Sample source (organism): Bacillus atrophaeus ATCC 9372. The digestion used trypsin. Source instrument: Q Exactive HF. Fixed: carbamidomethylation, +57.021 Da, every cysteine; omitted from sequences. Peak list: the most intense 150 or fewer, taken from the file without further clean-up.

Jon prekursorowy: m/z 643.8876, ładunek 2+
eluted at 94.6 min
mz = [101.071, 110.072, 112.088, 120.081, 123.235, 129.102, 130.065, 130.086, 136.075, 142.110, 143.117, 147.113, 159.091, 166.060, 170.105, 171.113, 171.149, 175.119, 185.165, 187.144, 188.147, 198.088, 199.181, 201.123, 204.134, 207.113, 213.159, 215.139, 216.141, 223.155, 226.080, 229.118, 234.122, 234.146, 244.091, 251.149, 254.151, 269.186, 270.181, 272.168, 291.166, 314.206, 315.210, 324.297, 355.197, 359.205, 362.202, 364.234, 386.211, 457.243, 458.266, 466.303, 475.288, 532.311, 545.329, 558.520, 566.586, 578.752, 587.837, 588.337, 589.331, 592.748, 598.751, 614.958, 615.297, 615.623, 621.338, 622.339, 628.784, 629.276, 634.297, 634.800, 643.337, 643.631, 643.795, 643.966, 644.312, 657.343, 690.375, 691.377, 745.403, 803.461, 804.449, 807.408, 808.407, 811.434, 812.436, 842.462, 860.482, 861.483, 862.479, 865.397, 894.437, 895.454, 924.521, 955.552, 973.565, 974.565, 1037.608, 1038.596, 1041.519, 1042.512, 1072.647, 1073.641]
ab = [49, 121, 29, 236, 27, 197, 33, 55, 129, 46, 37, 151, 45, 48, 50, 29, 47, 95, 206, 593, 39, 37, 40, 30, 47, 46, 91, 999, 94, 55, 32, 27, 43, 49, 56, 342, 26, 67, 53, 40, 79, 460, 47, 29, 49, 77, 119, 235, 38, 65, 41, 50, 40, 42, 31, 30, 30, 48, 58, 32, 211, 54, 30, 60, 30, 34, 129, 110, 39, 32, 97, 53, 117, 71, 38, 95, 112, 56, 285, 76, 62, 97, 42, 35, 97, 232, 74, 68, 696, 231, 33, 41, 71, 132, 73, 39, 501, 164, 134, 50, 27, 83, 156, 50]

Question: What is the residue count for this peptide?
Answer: A total of 14 residues.

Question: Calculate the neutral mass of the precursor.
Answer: The expression (m/z − 1.00728) × 2 evaluates to 1285.761 Da.

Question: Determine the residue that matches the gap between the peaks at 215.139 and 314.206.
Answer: A difference of 99.067 is observed; it matches valine (V), residue mass 99.068.

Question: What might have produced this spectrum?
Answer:
* TLVIGLTGGIASGK [secure]

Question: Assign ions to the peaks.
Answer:
* 129.102 = y1-H2O
* 130.086 = y1-NH3
* 143.117 = internal-IG-CO
* 147.113 = y1
* 171.113 = internal-IG
* 185.165 = internal-LV-CO
* 187.144 = a2
* 188.147 = a2 iso1
* 204.134 = y2
* 213.159 = internal-LV
* 215.139 = b2
* 216.141 = b2 iso1
* 270.181 = internal-VIG
* 291.166 = y3
* 314.206 = b3
* 315.210 = b3 iso1
* 362.202 = y4
* 458.266 = y5-NH3
* 466.303 = b5-H2O
* 475.288 = y5
* 532.311 = y6
* 589.331 = y7
* 690.375 = y8
* 691.377 = y8 iso1
* 803.461 = y9
* 860.482 = y10
* 861.483 = y10 iso1
* 862.479 = y10 iso2
* 955.552 = y11-H2O
* 973.565 = y11
* 974.565 = y11 iso1
Likely interfering peptide: LHLIPSGIFYK, charge 2, m/z 644.38; its peaks: b2 251.149, b3 364.234, y3 457.243, y7 811.434, y8 924.521, y9 1037.608